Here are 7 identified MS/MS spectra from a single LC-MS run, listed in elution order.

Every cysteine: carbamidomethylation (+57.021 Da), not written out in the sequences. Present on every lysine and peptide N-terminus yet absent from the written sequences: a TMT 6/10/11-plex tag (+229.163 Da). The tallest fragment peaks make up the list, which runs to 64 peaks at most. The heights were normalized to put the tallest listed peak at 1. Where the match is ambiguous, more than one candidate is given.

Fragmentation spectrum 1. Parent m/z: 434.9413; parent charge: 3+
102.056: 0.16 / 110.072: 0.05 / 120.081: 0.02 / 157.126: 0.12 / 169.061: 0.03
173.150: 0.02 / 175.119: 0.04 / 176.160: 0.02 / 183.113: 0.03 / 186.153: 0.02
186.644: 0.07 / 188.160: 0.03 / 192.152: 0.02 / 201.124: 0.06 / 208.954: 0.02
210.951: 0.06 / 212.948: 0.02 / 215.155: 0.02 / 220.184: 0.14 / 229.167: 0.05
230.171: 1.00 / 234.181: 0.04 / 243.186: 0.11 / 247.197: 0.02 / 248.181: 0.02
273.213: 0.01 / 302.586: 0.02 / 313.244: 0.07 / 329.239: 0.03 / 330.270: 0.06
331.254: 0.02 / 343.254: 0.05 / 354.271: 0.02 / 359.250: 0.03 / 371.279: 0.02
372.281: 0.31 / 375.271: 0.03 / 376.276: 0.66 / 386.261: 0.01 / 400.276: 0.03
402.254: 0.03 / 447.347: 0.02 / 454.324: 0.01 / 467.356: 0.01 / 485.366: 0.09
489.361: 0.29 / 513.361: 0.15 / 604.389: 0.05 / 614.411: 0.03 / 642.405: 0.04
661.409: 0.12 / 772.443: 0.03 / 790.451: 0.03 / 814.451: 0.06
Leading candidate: IADLGDIK (99%)
Explained peaks:
102.056: 0.16 [?] / 110.072: 0.05 [?] / 120.081: 0.02 [?] / 157.126: 0.12 [?] / 169.061: 0.03 [?]
173.150: 0.02 [?] / 175.119: 0.04 [?] / 176.160: 0.02 [?] / 183.113: 0.03 [?] / 186.153: 0.02 [?]
186.644: 0.07 [?] / 188.160: 0.03 [?] / 192.152: 0.02 [?] / 201.124: 0.06 [?] / 208.954: 0.02 [?]
210.951: 0.06 [?] / 212.948: 0.02 [?] / 215.155: 0.02 [?] / 220.184: 0.14 [?] / 229.167: 0.05 [?]
230.171: 1.00 [cleaved tag] / 234.181: 0.04 [?] / 243.186: 0.11 [?] / 247.197: 0.02 [?] / 248.181: 0.02 [?]
273.213: 0.01 [?] / 302.586: 0.02 [?] / 313.244: 0.07 [?] / 329.239: 0.03 [?] / 330.270: 0.06 [?]
331.254: 0.02 [?] / 343.254: 0.05 [b1] / 354.271: 0.02 [?] / 359.250: 0.03 [y1-NH3] / 371.279: 0.02 [?]
372.281: 0.31 [?] / 375.271: 0.03 [?] / 376.276: 0.66 [y1] / 386.261: 0.01 [?] / 400.276: 0.03 [?]
402.254: 0.03 [?] / 447.347: 0.02 [?] / 454.324: 0.01 [?] / 467.356: 0.01 [?] / 485.366: 0.09 [?]
489.361: 0.29 [y2] / 513.361: 0.15 [?] / 604.389: 0.05 [y3] / 614.411: 0.03 [a4] / 642.405: 0.04 [b4]
661.409: 0.12 [y4] / 772.443: 0.03 [?] / 790.451: 0.03 [?] / 814.451: 0.06 [b6]

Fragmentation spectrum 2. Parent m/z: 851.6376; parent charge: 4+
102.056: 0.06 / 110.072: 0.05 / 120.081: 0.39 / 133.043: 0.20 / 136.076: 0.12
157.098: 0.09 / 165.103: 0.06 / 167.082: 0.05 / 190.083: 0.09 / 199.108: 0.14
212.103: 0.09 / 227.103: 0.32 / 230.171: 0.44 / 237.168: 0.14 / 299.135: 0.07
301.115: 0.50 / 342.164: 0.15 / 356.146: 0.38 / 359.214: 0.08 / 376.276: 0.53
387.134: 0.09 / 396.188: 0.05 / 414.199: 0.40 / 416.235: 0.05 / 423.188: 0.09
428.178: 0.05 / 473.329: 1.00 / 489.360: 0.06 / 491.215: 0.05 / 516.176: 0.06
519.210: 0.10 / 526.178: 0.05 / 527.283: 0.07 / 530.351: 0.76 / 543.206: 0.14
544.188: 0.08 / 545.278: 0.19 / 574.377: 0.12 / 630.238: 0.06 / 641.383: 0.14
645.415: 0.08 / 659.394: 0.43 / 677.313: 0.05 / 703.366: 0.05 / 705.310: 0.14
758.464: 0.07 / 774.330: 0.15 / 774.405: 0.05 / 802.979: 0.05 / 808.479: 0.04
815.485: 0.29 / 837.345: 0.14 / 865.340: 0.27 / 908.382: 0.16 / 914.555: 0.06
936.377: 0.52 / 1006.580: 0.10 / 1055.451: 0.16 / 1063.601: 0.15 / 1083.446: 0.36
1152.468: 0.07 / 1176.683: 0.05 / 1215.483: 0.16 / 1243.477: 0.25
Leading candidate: EGECCAFCPEEYVSPNSEDVGVEGPK (99%)
Explained peaks:
102.056: 0.06 [immonium E] / 110.072: 0.05 [?] / 120.081: 0.39 [immonium F] / 133.043: 0.20 [immonium C(cam)] / 136.076: 0.12 [immonium Y]
157.098: 0.09 [VG internal] / 165.103: 0.06 [?] / 167.082: 0.05 [?] / 190.083: 0.09 [?] / 199.108: 0.14 [PE-CO internal]
212.103: 0.09 [PN internal] / 227.103: 0.32 [PE internal] / 230.171: 0.44 [cleaved tag] / 237.168: 0.14 [y2 2+] / 299.135: 0.07 [SPN internal]
301.115: 0.50 [?] / 342.164: 0.15 [?] / 356.146: 0.38 [PEE internal] / 359.214: 0.08 [b1] / 376.276: 0.53 [y1]
387.134: 0.09 [CPE internal] / 396.188: 0.05 [?] / 414.199: 0.40 [?] / 416.235: 0.05 [b2] / 423.188: 0.09 [?]
428.178: 0.05 [PNSE internal] / 473.329: 1.00 [y2] / 489.360: 0.06 [?] / 491.215: 0.05 [?] / 516.176: 0.06 [CPEE internal]
519.210: 0.10 [PEEY internal] / 526.178: 0.05 [?] / 527.283: 0.07 [?] / 530.351: 0.76 [y3] / 543.206: 0.14 [PNSED internal]
544.188: 0.08 [?] / 545.278: 0.19 [b3] / 574.377: 0.12 [?] / 630.238: 0.06 [?] / 641.383: 0.14 [y4-H2O]
645.415: 0.08 [?] / 659.394: 0.43 [y4] / 677.313: 0.05 [a4] / 703.366: 0.05 [?] / 705.310: 0.14 [b4]
758.464: 0.07 [y5] / 774.330: 0.15 [?] / 774.405: 0.05 [?] / 802.979: 0.05 [?] / 808.479: 0.04 [?]
815.485: 0.29 [y6] / 837.345: 0.14 [a5] / 865.340: 0.27 [b5] / 908.382: 0.16 [a6] / 914.555: 0.06 [y7]
936.377: 0.52 [b6] / 1006.580: 0.10 [?] / 1055.451: 0.16 [a7] / 1063.601: 0.15 [?] / 1083.446: 0.36 [b7]
1152.468: 0.07 [?] / 1176.683: 0.05 [?] / 1215.483: 0.16 [a8] / 1243.477: 0.25 [b8]

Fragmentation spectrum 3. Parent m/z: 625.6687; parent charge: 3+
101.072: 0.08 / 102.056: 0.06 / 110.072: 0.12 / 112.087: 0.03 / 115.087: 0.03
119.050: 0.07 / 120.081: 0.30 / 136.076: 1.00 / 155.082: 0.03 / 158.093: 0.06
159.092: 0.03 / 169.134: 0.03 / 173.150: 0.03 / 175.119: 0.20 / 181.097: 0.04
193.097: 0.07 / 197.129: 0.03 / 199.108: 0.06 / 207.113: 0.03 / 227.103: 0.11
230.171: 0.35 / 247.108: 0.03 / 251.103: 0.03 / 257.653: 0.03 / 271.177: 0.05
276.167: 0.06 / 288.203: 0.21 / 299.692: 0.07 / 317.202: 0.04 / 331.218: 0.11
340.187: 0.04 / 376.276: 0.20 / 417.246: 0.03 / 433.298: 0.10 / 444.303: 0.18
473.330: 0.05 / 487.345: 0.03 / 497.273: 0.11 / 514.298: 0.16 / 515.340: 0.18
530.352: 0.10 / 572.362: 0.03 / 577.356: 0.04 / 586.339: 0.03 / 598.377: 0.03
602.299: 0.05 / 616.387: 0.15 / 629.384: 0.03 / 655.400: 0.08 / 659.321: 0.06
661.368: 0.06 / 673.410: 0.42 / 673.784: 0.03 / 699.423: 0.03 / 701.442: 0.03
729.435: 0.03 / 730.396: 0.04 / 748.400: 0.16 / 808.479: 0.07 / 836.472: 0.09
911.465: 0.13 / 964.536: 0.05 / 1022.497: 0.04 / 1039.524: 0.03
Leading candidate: TLATGYQYSFPELR (99%)
Explained peaks:
101.072: 0.08 [immonium Q] / 102.056: 0.06 [immonium E] / 110.072: 0.12 [?] / 112.087: 0.03 [immonium R-NH3] / 115.087: 0.03 [?]
119.050: 0.07 [?] / 120.081: 0.30 [immonium F] / 136.076: 1.00 [immonium Y] / 155.082: 0.03 [?] / 158.093: 0.06 [y1-NH3]
159.092: 0.03 [?] / 169.134: 0.03 [?] / 173.150: 0.03 [?] / 175.119: 0.20 [y1] / 181.097: 0.04 [?]
193.097: 0.07 [?] / 197.129: 0.03 [?] / 199.108: 0.06 [PE-CO internal] / 207.113: 0.03 [?] / 227.103: 0.11 [PE internal]
230.171: 0.35 [cleaved tag] / 247.108: 0.03 [?] / 251.103: 0.03 [YS internal] / 257.653: 0.03 [y4 2+] / 271.177: 0.05 [y2-NH3]
276.167: 0.06 [?] / 288.203: 0.21 [y2] / 299.692: 0.07 [?] / 317.202: 0.04 [?] / 331.218: 0.11 [b1]
340.187: 0.04 [PEL internal] / 376.276: 0.20 [?] / 417.246: 0.03 [y3] / 433.298: 0.10 [?] / 444.303: 0.18 [b2]
473.330: 0.05 [?] / 487.345: 0.03 [a3] / 497.273: 0.11 [y4-NH3] / 514.298: 0.16 [y4] / 515.340: 0.18 [b3]
530.352: 0.10 [?] / 572.362: 0.03 [?] / 577.356: 0.04 [?] / 586.339: 0.03 [?] / 598.377: 0.03 [b4-H2O]
602.299: 0.05 [?] / 616.387: 0.15 [b4] / 629.384: 0.03 [?] / 655.400: 0.08 [b5-H2O] / 659.321: 0.06 [?]
661.368: 0.06 [y5] / 673.410: 0.42 [b5] / 673.784: 0.03 [?] / 699.423: 0.03 [?] / 701.442: 0.03 [?]
729.435: 0.03 [?] / 730.396: 0.04 [y6-H2O] / 748.400: 0.16 [y6] / 808.479: 0.07 [a6] / 836.472: 0.09 [b6]
911.465: 0.13 [y7] / 964.536: 0.05 [b7] / 1022.497: 0.04 [y8-NH3] / 1039.524: 0.03 [y8]

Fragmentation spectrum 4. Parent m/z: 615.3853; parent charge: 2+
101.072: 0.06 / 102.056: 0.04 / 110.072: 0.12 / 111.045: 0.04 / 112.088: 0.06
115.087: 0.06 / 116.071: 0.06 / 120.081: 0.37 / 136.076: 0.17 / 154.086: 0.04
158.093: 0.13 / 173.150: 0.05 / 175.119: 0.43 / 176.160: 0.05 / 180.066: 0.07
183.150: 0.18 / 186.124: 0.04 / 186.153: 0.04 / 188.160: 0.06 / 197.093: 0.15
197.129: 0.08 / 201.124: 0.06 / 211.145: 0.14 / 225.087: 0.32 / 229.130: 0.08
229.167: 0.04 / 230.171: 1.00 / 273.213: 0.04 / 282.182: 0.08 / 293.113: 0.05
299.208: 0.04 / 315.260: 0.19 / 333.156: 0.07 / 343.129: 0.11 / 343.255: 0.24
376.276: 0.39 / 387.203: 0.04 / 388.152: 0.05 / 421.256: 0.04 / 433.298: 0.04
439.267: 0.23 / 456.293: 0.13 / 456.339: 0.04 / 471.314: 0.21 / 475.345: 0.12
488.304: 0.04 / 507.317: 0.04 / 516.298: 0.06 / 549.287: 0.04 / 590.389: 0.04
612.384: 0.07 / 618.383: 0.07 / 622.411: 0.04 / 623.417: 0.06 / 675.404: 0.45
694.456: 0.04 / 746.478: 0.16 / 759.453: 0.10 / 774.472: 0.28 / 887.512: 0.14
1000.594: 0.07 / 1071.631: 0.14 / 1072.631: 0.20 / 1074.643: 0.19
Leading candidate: IQFGVPLAR (99%)
Explained peaks:
101.072: 0.06 [immonium Q] / 102.056: 0.04 [?] / 110.072: 0.12 [?] / 111.045: 0.04 [?] / 112.088: 0.06 [immonium R-NH3]
115.087: 0.06 [?] / 116.071: 0.06 [?] / 120.081: 0.37 [immonium F] / 136.076: 0.17 [?] / 154.086: 0.04 [?]
158.093: 0.13 [y1-NH3] / 173.150: 0.05 [?] / 175.119: 0.43 [y1] / 176.160: 0.05 [?] / 180.066: 0.07 [?]
183.150: 0.18 [?] / 186.124: 0.04 [?] / 186.153: 0.04 [?] / 188.160: 0.06 [?] / 197.093: 0.15 [?]
197.129: 0.08 [?] / 201.124: 0.06 [?] / 211.145: 0.14 [?] / 225.087: 0.32 [?] / 229.130: 0.08 [y2-NH3]
229.167: 0.04 [?] / 230.171: 1.00 [cleaved tag] / 273.213: 0.04 [?] / 282.182: 0.08 [PLA internal] / 293.113: 0.05 [?]
299.208: 0.04 [?] / 315.260: 0.19 [a1] / 333.156: 0.07 [QFG internal] / 343.129: 0.11 [?] / 343.255: 0.24 [b1]
376.276: 0.39 [?] / 387.203: 0.04 [?] / 388.152: 0.05 [?] / 421.256: 0.04 [?] / 433.298: 0.04 [?]
439.267: 0.23 [y4-NH3] / 456.293: 0.13 [y4] / 456.339: 0.04 [?] / 471.314: 0.21 [b2] / 475.345: 0.12 [?]
488.304: 0.04 [?] / 507.317: 0.04 [?] / 516.298: 0.06 [?] / 549.287: 0.04 [?] / 590.389: 0.04 [a3]
612.384: 0.07 [y6] / 618.383: 0.07 [b3] / 622.411: 0.04 [?] / 623.417: 0.06 [?] / 675.404: 0.45 [b4]
694.456: 0.04 [?] / 746.478: 0.16 [a5] / 759.453: 0.10 [y7] / 774.472: 0.28 [b5] / 887.512: 0.14 [y8]
1000.594: 0.07 [?] / 1071.631: 0.14 [?] / 1072.631: 0.20 [?] / 1074.643: 0.19 [?]

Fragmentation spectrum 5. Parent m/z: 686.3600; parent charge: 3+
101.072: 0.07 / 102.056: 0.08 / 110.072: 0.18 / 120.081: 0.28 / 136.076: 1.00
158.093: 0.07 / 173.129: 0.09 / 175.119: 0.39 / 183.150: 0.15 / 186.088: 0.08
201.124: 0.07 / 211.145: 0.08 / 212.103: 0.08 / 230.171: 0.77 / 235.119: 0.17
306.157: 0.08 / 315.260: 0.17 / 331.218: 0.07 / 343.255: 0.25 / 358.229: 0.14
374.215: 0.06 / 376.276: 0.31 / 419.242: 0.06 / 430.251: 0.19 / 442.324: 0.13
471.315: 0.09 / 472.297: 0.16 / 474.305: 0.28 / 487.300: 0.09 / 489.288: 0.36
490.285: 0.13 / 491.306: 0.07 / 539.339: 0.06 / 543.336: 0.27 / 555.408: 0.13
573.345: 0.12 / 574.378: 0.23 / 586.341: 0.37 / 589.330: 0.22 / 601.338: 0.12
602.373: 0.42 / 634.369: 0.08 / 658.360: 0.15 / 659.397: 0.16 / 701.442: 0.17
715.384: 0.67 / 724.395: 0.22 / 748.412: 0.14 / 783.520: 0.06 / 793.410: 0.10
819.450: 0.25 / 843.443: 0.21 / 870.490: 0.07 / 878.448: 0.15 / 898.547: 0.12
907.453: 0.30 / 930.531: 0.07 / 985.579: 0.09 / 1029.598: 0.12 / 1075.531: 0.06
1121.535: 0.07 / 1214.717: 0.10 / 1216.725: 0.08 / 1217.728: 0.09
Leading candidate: QLDEYSSSVANFLQAR (99%)
Explained peaks:
101.072: 0.07 [immonium Q] / 102.056: 0.08 [immonium E] / 110.072: 0.18 [?] / 120.081: 0.28 [immonium F] / 136.076: 1.00 [immonium Y]
158.093: 0.07 [y1-NH3] / 173.129: 0.09 [?] / 175.119: 0.39 [y1] / 183.150: 0.15 [?] / 186.088: 0.08 [?]
201.124: 0.07 [?] / 211.145: 0.08 [?] / 212.103: 0.08 [?] / 230.171: 0.77 [cleaved tag] / 235.119: 0.17 [?]
306.157: 0.08 [?] / 315.260: 0.17 [?] / 331.218: 0.07 [?] / 343.255: 0.25 [?] / 358.229: 0.14 [b1]
374.215: 0.06 [y3] / 376.276: 0.31 [?] / 419.242: 0.06 [?] / 430.251: 0.19 [?] / 442.324: 0.13 [?]
471.315: 0.09 [b2] / 472.297: 0.16 [?] / 474.305: 0.28 [?] / 487.300: 0.09 [y4] / 489.288: 0.36 [?]
490.285: 0.13 [?] / 491.306: 0.07 [?] / 539.339: 0.06 [?] / 543.336: 0.27 [?] / 555.408: 0.13 [?]
573.345: 0.12 [?] / 574.378: 0.23 [?] / 586.341: 0.37 [b3] / 589.330: 0.22 [?] / 601.338: 0.12 [?]
602.373: 0.42 [?] / 634.369: 0.08 [y5] / 658.360: 0.15 [?] / 659.397: 0.16 [?] / 701.442: 0.17 [?]
715.384: 0.67 [b4] / 724.395: 0.22 [?] / 748.412: 0.14 [y6] / 783.520: 0.06 [?] / 793.410: 0.10 [?]
819.450: 0.25 [y7] / 843.443: 0.21 [?] / 870.490: 0.07 [?] / 878.448: 0.15 [b5] / 898.547: 0.12 [?]
907.453: 0.30 [?] / 930.531: 0.07 [?] / 985.579: 0.09 [?] / 1029.598: 0.12 [?] / 1075.531: 0.06 [?]
1121.535: 0.07 [b8-H2O] / 1214.717: 0.10 [?] / 1216.725: 0.08 [?] / 1217.728: 0.09 [?]
Likely co-fragmented peptide: TTGIVLDSGDGVTHNVPIYEGYALPHAIMR (5+), giving y3 = 419.242 | b3 = 489.288 | y4 = 490.285 | b4 = 602.373 | b5 = 701.442 | y6 = 724.395

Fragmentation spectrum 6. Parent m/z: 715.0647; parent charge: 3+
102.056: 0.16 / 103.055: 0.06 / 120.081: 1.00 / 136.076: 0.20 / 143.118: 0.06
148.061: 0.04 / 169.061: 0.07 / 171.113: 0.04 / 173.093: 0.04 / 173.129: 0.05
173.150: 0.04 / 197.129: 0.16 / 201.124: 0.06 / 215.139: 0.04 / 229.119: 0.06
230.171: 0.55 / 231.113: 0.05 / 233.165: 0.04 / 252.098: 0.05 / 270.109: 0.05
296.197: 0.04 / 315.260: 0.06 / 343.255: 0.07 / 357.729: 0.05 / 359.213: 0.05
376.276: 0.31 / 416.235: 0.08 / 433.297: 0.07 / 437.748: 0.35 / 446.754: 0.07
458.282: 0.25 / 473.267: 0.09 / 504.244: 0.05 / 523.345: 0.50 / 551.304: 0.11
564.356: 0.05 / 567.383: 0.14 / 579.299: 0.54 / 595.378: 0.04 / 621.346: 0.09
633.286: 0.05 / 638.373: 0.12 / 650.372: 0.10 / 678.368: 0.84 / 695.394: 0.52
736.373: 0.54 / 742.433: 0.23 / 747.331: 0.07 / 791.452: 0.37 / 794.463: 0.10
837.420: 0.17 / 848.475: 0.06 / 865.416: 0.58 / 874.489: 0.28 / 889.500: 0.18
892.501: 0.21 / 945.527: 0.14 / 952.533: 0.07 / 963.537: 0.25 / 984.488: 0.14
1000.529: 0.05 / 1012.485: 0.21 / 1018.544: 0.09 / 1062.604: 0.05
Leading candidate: EGYVLTAVEGTVGDFK (99%)
Explained peaks:
102.056: 0.16 [immonium E] / 103.055: 0.06 [?] / 120.081: 1.00 [immonium F] / 136.076: 0.20 [immonium Y] / 143.118: 0.06 [AV-CO internal]
148.061: 0.04 [?] / 169.061: 0.07 [?] / 171.113: 0.04 [AV internal] / 173.093: 0.04 [TA internal] / 173.129: 0.05 [TV-CO internal]
173.150: 0.04 [?] / 197.129: 0.16 [LT-H2O internal] / 201.124: 0.06 [TV internal] / 215.139: 0.04 [LT internal] / 229.119: 0.06 [VE internal]
230.171: 0.55 [cleaved tag] / 231.113: 0.05 [?] / 233.165: 0.04 [?] / 252.098: 0.05 [?] / 270.109: 0.05 [?]
296.197: 0.04 [?] / 315.260: 0.06 [?] / 343.255: 0.07 [?] / 357.729: 0.05 [?] / 359.213: 0.05 [b1]
376.276: 0.31 [y1] / 416.235: 0.08 [b2] / 433.297: 0.07 [?] / 437.748: 0.35 [?] / 446.754: 0.07 [?]
458.282: 0.25 [?] / 473.267: 0.09 [?] / 504.244: 0.05 [?] / 523.345: 0.50 [y2] / 551.304: 0.11 [a3]
564.356: 0.05 [?] / 567.383: 0.14 [?] / 579.299: 0.54 [b3] / 595.378: 0.04 [?] / 621.346: 0.09 [y3-NH3]
633.286: 0.05 [?] / 638.373: 0.12 [y3] / 650.372: 0.10 [a4] / 678.368: 0.84 [b4] / 695.394: 0.52 [y4]
736.373: 0.54 [?] / 742.433: 0.23 [?] / 747.331: 0.07 [?] / 791.452: 0.37 [b5] / 794.463: 0.10 [y5]
837.420: 0.17 [?] / 848.475: 0.06 [?] / 865.416: 0.58 [?] / 874.489: 0.28 [b6-H2O] / 889.500: 0.18 [?]
892.501: 0.21 [b6] / 945.527: 0.14 [b7-H2O] / 952.533: 0.07 [y7] / 963.537: 0.25 [b7] / 984.488: 0.14 [?]
1000.529: 0.05 [?] / 1012.485: 0.21 [?] / 1018.544: 0.09 [?] / 1062.604: 0.05 [b8]

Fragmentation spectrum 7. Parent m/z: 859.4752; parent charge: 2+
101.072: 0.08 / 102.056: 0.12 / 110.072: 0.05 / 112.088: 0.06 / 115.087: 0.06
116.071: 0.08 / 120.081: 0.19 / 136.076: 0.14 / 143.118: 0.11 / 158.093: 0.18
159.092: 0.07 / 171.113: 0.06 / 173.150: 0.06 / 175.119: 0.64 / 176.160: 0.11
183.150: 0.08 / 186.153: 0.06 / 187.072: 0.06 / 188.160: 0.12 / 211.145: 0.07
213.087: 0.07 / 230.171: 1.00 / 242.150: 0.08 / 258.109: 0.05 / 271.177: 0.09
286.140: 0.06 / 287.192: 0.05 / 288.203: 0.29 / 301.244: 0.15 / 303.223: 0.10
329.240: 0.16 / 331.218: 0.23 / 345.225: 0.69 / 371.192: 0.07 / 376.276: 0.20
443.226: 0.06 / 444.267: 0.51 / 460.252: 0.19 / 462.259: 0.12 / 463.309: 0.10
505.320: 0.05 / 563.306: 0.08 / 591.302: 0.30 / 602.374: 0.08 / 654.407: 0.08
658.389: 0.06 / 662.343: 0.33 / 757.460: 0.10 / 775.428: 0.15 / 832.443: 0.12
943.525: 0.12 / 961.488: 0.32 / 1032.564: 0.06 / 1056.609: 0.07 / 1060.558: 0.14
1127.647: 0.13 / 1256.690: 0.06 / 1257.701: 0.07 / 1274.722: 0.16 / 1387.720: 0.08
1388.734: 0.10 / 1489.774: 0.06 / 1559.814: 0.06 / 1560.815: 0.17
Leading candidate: TMEAIGEVLQELR (99%)
Explained peaks:
101.072: 0.08 [immonium Q] / 102.056: 0.12 [immonium E] / 110.072: 0.05 [?] / 112.088: 0.06 [immonium R-NH3] / 115.087: 0.06 [?]
116.071: 0.08 [?] / 120.081: 0.19 [?] / 136.076: 0.14 [?] / 143.118: 0.11 [?] / 158.093: 0.18 [y1-NH3]
159.092: 0.07 [?] / 171.113: 0.06 [?] / 173.150: 0.06 [?] / 175.119: 0.64 [y1] / 176.160: 0.11 [?]
183.150: 0.08 [?] / 186.153: 0.06 [?] / 187.072: 0.06 [?] / 188.160: 0.12 [?] / 211.145: 0.07 [?]
213.087: 0.07 [?] / 230.171: 1.00 [cleaved tag] / 242.150: 0.08 [AIG internal] / 258.109: 0.05 [?] / 271.177: 0.09 [y2-NH3]
286.140: 0.06 [GEV internal] / 287.192: 0.05 [?] / 288.203: 0.29 [y2] / 301.244: 0.15 [?] / 303.223: 0.10 [a1]
329.240: 0.16 [?] / 331.218: 0.23 [b1] / 345.225: 0.69 [?] / 371.192: 0.07 [LQE internal] / 376.276: 0.20 [?]
443.226: 0.06 [?] / 444.267: 0.51 [?] / 460.252: 0.19 [?] / 462.259: 0.12 [b2] / 463.309: 0.10 [?]
505.320: 0.05 [?] / 563.306: 0.08 [a3] / 591.302: 0.30 [b3] / 602.374: 0.08 [?] / 654.407: 0.08 [?]
658.389: 0.06 [y5] / 662.343: 0.33 [b4] / 757.460: 0.10 [y6] / 775.428: 0.15 [b5] / 832.443: 0.12 [b6]
943.525: 0.12 [y8] / 961.488: 0.32 [b7] / 1032.564: 0.06 [a8] / 1056.609: 0.07 [y9] / 1060.558: 0.14 [b8]
1127.647: 0.13 [y10] / 1256.690: 0.06 [y11] / 1257.701: 0.07 [y11 isotope] / 1274.722: 0.16 [?] / 1387.720: 0.08 [y12]
1388.734: 0.10 [y12 isotope] / 1489.774: 0.06 [?] / 1559.814: 0.06 [?] / 1560.815: 0.17 [?]

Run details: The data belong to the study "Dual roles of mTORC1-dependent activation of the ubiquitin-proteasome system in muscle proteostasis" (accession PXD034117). Source organism: Mus musculus. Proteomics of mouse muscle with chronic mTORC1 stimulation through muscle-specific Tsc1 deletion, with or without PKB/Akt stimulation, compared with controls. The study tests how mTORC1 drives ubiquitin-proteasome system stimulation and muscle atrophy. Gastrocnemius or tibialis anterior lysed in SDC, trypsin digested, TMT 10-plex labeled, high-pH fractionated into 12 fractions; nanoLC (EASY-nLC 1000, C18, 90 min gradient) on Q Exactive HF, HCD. Sample details: material: skeletal muscle. Cleaved with trypsin. MS instrument: Q Exactive HF.